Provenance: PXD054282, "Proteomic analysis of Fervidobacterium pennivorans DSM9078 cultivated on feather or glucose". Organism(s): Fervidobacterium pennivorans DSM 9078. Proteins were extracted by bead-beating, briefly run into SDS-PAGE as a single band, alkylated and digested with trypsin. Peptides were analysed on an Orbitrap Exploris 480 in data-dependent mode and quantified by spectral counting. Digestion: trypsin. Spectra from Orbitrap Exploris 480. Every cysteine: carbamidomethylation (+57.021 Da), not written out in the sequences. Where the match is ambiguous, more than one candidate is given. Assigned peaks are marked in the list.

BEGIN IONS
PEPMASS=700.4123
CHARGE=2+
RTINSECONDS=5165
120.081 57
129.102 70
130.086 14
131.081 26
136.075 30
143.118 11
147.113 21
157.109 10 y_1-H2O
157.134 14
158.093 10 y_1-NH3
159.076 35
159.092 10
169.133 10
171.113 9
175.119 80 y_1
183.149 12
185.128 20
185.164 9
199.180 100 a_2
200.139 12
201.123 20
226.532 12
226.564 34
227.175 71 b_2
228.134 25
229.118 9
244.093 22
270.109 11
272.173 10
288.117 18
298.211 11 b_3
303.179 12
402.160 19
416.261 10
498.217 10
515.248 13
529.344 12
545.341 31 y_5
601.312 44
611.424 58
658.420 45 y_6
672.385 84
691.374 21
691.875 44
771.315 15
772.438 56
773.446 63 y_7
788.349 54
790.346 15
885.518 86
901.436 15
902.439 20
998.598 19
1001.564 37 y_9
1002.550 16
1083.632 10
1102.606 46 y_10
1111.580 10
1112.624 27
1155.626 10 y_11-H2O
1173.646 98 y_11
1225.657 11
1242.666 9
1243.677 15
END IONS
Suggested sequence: ILATDIDIGVLTR
Confidence: confident, 99%
Modifications: none; Chemical formula: C62H110N16O20; Precursor error: +1.3 ppm; Intensity explained: 33%; Backbone bonds with an ion: 7 of 12; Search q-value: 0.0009; Species: Fervidobacterium pennivorans; Observed mass: 1398.810 Da
Likely interfering peptide: SAENIINELIQR (2+, m/z 700.38): b_2 (159.076), b_3 (288.117), y_2 (303.179), b_4 (402.160), y_3 (416.261), b_5 (515.248), y_4 (529.344), y_7 (885.518), y_8 (998.598)